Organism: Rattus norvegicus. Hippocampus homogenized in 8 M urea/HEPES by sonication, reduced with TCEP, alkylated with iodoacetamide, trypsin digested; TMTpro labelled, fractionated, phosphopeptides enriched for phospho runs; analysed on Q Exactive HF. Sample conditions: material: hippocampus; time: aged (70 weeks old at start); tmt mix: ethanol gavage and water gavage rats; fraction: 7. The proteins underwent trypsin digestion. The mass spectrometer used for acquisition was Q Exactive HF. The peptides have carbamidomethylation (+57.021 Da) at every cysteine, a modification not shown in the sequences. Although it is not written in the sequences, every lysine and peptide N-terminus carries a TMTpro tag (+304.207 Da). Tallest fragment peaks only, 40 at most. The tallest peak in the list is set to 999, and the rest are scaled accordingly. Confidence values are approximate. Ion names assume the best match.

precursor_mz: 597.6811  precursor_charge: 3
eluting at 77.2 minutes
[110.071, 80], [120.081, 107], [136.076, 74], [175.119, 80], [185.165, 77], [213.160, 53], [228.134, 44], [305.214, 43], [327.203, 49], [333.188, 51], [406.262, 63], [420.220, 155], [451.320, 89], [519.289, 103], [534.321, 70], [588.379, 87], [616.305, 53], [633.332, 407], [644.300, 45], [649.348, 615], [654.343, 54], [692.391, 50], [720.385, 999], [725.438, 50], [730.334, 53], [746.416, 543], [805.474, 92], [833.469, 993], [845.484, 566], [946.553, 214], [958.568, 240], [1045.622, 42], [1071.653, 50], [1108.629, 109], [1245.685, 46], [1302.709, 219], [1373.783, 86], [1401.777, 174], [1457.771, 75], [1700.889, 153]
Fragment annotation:
| m/z | ion |
|---|---|
| 175.12 | y1 |
| 185.17 | IV-CO internal |
| 213.16 | IV internal |
| 228.13 | LN internal |
| 305.21 | tag ion |
| 327.20 | VLN internal |
| 333.19 | y3 |
| 406.26 | b1 |
| 420.22 | y4 |
| 519.29 | y5 |
| 534.32 | b2 |
| 616.31 | y6-NH3 |
| 633.33 | y6 |
| 649.35 | b3 |
| 692.39 | a4 |
| 720.39 | b4 |
| 746.42 | y7 |
| 805.47 | a5 |
| 833.47 | b5 |
| 845.48 | y8 |
| 946.55 | b6 |
| 958.57 | y9 |
| 1045.62 | b7 |
| 1071.65 | y10 |
Hits:
#1 TQDALIVLNVSGTR [99%]
Error: -0.4 ppm | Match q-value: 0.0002 | Protein: A-type voltage-gated potassium channel KCND2 (Kcnd2, Q63881) | Residues: 38-51 | Protein's organism: Rattus norvegicus | Stretches of unproven order: G12-T13